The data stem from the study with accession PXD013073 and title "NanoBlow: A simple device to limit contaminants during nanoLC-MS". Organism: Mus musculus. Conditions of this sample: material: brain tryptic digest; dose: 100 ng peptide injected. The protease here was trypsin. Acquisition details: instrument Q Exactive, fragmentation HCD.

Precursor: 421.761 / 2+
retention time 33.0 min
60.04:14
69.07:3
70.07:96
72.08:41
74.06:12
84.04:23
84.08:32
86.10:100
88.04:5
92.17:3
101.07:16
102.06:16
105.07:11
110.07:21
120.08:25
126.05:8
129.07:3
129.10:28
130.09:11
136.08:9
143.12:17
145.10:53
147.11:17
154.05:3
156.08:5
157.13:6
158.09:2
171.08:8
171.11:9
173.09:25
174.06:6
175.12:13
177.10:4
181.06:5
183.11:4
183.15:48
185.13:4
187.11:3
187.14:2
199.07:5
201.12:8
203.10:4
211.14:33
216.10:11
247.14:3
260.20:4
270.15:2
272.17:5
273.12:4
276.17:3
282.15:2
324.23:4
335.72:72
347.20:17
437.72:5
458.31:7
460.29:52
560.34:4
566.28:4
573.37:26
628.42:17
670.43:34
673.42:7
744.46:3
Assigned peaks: y1 +R at 175.12, y2 +T at 276.17, y3 +A at 347.20, y4 +I at 460.29, y5 +L at 573.37, y6 +P at 670.43, y6^2 at 335.72, b2 +TA at 173.09, b3 +P at 270.15, y1-NH3 at 158.09, a1 at 74.06, a2 at 145.10, internal IA-CO at 157.13, internal PL-CO at 183.15, internal IA at 185.13, internal PL at 211.14, internal PLI at 324.23, imm. P at 70.07, imm. L/I at 86.10
Call: TAPLIATR [0.99]
Chemical formula: C37H67N11O11
Calculated mass: 841.5022 Da
Cleavages seen: 6 of 7
Measured neutral mass: 841.507 Da
Order not fixed by the main ion series: T1-A2